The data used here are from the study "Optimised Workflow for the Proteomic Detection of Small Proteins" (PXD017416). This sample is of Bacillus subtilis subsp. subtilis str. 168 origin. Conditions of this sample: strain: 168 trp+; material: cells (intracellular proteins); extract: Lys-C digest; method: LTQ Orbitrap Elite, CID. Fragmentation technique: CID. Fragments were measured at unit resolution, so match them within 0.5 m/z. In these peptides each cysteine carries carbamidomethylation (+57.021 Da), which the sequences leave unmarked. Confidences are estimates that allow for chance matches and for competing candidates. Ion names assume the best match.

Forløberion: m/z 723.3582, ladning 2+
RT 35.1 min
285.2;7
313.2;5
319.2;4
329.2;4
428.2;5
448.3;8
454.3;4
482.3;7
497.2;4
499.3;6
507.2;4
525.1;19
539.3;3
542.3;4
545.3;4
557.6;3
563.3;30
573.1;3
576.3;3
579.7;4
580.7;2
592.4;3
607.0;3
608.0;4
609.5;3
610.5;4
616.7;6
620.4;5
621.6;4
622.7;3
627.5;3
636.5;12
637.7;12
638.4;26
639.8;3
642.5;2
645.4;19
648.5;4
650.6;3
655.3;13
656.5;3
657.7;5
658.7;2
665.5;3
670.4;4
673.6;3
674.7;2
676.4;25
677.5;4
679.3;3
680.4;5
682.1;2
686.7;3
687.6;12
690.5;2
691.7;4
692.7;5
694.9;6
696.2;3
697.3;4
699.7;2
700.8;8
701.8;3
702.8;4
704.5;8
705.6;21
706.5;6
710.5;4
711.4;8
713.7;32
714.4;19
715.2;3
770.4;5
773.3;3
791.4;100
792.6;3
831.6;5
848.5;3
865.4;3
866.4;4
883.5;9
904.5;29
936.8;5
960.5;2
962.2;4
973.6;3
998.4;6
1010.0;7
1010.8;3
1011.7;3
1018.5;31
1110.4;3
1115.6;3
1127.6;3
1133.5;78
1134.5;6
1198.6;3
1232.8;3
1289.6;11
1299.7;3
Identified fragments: y(3) (319.2), y(4) (448.3), y(5) (563.3), y(6) (676.4), y(7) (791.4), y(8) (904.5), y(9) (1018.5), y(10) (1133.5), y(12) (1289.6), y(12)^2+ (645.4), b(4) (313.2), b(5) (428.2), b(6) (542.3), b(7) (655.3), b(8) (770.4), b(9) (883.5), b(11) (1127.6), b(12) (1198.6), b(13) (1299.7), y(5)-H2O (545.3), y(10)-H2O (1115.6), y(12)-H2O^2+ (636.5), b(6)-NH3 (525.1), b(7)-NH3 (638.4), b(9)-H2O (865.4), b(9)-NH3 (866.4), a(4) (285.2), precursor-H2O^2+ (714.4), b(7) iso1 (656.5), y(6) iso1 (677.5), y(7) iso1 (792.6), y(10) iso1 (1134.5)
Matches:
#1 GVGVDNIDIDEATK - firm
Chemical formula: C60H100N16O25; Monoisotopic mass: 1444.7046 Da; Precursor mass error: -1.9 ppm; Matched intensity: 60%; Backbone bonds with an ion: 11 of 13; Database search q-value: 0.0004; Protein match: D-3-phosphoglycerate dehydrogenase (serA, P35136); Location: 70-83; Species: Bacillus subtilis; Observed mass: 1444.702 Da; Peptide ends: one end was not made by the enzyme